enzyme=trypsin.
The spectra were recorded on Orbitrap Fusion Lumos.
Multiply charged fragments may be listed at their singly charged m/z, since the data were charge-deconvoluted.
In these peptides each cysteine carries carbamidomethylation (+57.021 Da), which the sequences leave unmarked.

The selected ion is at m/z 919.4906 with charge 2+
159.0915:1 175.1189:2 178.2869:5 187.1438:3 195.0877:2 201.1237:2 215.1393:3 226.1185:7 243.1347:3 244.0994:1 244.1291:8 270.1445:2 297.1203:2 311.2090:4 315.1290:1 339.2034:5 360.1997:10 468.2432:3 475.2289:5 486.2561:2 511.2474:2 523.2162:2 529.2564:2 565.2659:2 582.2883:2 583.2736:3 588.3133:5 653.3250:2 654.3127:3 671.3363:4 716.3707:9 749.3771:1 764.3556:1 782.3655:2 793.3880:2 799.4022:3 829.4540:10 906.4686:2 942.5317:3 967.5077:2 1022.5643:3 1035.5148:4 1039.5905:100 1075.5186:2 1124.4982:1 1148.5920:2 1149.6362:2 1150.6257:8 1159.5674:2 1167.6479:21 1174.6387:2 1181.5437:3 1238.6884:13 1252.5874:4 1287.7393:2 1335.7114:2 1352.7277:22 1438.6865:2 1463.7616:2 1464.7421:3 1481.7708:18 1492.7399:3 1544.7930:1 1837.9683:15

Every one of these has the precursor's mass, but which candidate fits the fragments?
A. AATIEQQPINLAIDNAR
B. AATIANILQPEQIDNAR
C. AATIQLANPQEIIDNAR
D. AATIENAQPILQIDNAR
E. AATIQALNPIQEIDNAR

The answer is D, AATIENAQPILQIDNAR. The b and y ion matches total 8 for A, 7 for B, 6 for C, 16 for D and 6 for E.

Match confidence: very strong
Matched peaks:
  175.1189 y1
  360.1997 y3
  475.2289 y4
  588.3133 y5
  716.3707 y6
  829.4540 y7
  942.5317 y8
  1039.5905 y9
  1167.6479 y10
  1238.6884 y11
  1352.7277 y12
  1481.7708 y13
  244.1291 b3
  486.2561 b5
  671.3363 b7
  799.4022 b8
  1022.5643 y9-NH3
  1149.6362 y10-H2O
  1150.6257 y10-NH3
  1335.7114 y12-NH3
  1463.7616 y13-H2O
  1464.7421 y13-NH3
  226.1185 b3-H2O
  339.2034 b4-H2O
  468.2432 b5-H2O
  582.2883 b6-H2O
  583.2736 b6-NH3
  653.3250 b7-H2O
  654.3127 b7-NH3
  782.3655 b8-NH3
  1837.9683 p
  187.1438 internal-TI-CO
  215.1393 internal-TI
  243.1347 internal-IE
  297.1203 internal-ENA-H2O
  315.1290 internal-ENA